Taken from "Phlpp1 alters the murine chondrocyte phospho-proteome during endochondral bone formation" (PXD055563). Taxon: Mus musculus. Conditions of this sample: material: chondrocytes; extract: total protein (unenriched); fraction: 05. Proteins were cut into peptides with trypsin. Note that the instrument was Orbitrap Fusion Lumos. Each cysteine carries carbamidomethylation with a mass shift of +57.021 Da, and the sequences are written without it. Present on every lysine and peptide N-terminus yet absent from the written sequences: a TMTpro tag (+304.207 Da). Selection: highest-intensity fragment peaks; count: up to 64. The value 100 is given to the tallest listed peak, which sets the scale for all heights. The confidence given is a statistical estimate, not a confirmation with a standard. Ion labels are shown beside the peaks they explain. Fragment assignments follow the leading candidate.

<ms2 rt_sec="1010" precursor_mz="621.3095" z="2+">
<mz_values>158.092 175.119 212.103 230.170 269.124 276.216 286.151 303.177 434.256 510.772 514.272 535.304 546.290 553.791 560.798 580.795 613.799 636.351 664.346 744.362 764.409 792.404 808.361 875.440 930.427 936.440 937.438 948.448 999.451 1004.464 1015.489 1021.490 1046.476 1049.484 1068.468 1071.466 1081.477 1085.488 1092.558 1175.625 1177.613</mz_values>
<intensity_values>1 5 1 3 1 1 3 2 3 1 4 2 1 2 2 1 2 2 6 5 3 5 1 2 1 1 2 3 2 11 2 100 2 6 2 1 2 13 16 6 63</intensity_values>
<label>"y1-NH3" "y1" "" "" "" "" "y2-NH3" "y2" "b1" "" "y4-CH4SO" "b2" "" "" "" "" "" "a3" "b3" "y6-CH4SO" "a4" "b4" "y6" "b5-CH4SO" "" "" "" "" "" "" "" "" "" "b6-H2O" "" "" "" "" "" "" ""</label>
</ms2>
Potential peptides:
  ETEQM[+15.9949]QR, strong, 90%
Mods: oxidation on M5
Molecular formula: C43[13C]7H85N13[15N]2O19S
Calculated mass: 1240.6042 Da
Bond coverage: 6 of 6
Source protein: STE20-like serine/threonine-protein kinase (Slk, O54988)
Protein positions: 1043-1049
Taxon: Mus musculus
Observed mass: 1240.604 Da
Order taken from the database: none